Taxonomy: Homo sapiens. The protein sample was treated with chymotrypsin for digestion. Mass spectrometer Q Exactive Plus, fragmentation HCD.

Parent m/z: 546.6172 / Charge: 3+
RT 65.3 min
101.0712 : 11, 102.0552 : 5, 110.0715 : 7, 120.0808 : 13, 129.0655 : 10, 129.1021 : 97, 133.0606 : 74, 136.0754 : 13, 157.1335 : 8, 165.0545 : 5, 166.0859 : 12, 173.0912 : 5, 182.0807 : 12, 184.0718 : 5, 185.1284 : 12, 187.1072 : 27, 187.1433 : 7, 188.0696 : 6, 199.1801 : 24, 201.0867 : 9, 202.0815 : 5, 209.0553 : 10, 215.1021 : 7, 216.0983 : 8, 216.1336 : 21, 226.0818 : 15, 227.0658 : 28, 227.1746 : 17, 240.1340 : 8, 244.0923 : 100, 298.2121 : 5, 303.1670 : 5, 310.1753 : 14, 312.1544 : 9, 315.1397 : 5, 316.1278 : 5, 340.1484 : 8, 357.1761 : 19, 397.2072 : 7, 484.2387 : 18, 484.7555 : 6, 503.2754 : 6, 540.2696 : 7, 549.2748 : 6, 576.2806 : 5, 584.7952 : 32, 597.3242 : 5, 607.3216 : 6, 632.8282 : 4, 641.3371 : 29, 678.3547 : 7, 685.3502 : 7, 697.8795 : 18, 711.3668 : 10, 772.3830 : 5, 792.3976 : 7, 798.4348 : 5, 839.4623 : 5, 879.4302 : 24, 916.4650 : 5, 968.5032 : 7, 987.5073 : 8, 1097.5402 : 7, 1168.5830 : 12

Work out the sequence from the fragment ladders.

Taking the precursor at m/z 546.6172 with its charge of 3+, we get a neutral mass of 1636.830 Da.

y series, read from the C-terminus, beginning at water plus a proton (19.018):
y1 182.0807: +163.0629 = Y
y2 310.1753: +128.0946 = K
y3 397.2072: +87.0319 = S
y4 484.2387: +87.0315 = S
y5 597.3242: +113.0855 = L/I
y6 711.3668: +114.0426 = N
y7 839.4623: +128.0955 = K
y8 968.5032: +129.0409 = E
y9 1097.5402: +129.0370 = E
y10 1168.5830: +71.0428 = A
The last y ion falls 469.25 short of MH+, which corresponds to an unread stretch

b ladder as read from the N-terminus, with a proton (1.007) as the base:
b2 244.0923: +243.0850 = a gap consistent with D + Q, or E + N, or G + W
b3 357.1761: +113.0838 = L/I

From b 357.1761, y 1168.5830 and the neutral mass: 113.09 = L/I

From these steps alone: [243.0850]LLAEEKNLSSKY. L is written for L/I.

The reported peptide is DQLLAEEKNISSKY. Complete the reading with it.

DQ accounts for the 243.0850 gap (calc. 243.086).
Peptide mass: 1636.831 Da (calculated).

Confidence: 0.99
Fragment matches:
- 101.07: imm Q
- 102.06: imm E
- 136.08: imm Y
- 157.13: internal-LA-CO
- 173.09: internal-AE-CO
- 182.08: y1
- 185.13: internal-LA
- 199.18: internal-LL-CO
- 201.09: internal-AE
- 216.10: a2
- 216.13: internal-SK
- 226.08: b2-H2O
- 227.07: b2-NH3
- 227.17: internal-LL
- 244.09: b2
- 298.21: internal-LLA
- 303.17: internal-SSK
- 310.18: y2
- 340.15: b3-NH3
- 357.18: b3
- 397.21: y3
- 484.24: y4
- 484.76: y8++
- 540.27: y9-H2O++
- 549.27: y9++
- 576.28: y10-NH3++
- 584.80: y10++
- 597.32: y5
- 632.83: y11-NH3++
- 641.34: y11++
- 697.88: y12++
- 711.37: y6
- 839.46: y7
- 968.50: y8
- 1097.54: y9
- 1168.58: y10
Likely interfering peptide: DVSNADRLGF, 2+, precursor 547.27. Ions: y1 166.09, b2 215.10, y5 607.32, y6 678.35, y7 792.40, y8 879.43